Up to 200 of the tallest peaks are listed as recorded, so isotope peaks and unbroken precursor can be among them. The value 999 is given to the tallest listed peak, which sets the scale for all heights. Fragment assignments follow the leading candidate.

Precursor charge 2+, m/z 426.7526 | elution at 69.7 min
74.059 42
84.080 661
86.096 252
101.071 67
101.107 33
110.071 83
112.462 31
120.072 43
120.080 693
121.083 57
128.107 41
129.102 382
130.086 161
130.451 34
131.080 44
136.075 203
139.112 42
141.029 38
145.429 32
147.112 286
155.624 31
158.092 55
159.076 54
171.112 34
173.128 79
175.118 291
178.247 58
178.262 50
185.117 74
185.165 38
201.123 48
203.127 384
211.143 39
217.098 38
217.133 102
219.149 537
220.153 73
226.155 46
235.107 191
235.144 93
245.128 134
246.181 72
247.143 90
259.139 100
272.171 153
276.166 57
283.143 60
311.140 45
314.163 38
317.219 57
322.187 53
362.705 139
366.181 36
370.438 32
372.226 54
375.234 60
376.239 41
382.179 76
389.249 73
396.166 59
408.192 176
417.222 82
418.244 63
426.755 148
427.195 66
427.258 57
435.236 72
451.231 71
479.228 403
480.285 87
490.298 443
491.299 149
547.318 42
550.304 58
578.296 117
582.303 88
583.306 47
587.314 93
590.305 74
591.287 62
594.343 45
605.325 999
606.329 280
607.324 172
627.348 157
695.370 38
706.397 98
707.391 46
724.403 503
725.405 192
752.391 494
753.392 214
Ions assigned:
m/z 147.112: y1 +K
m/z 246.181: y2 +V
m/z 317.219: y3 +A
m/z 480.285: y4 +Y
m/z 627.348: y5 +F
m/z 724.403: y6 +P
m/z 362.705: y6 2+
m/z 226.155: b2 +KP
m/z 607.324: b5 +FYA
m/z 706.397: b6 +V
m/z 129.102: y1-H2O
m/z 130.086: y1-NH3
m/z 101.107: a1
m/z 418.244: p-NH3 2+
m/z 426.755: p 2+
m/z 382.179: int FYA
m/z 408.192: int PFY
m/z 479.228: int PFYA
m/z 578.296: int PFYAV
m/z 84.080: imm K-NH3
m/z 120.080: imm F
m/z 136.075: imm Y
m/z 121.083: imm F isotope
m/z 427.258: p 2+ isotope
m/z 725.405: y6 isotope
Rank 1: KPFYAVK
Confidence: 0.99
Chemical formula: C43H65N9O9
Share of listed intensity explained: 40%
Bond coverage: 6 of 6
Neutral mass: 851.491 Da

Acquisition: Experimental condition: organism: Saccharomyces cerevisiae. The peptides result from digestion with trypsin. The spectra were recorded with HCD fragmentation.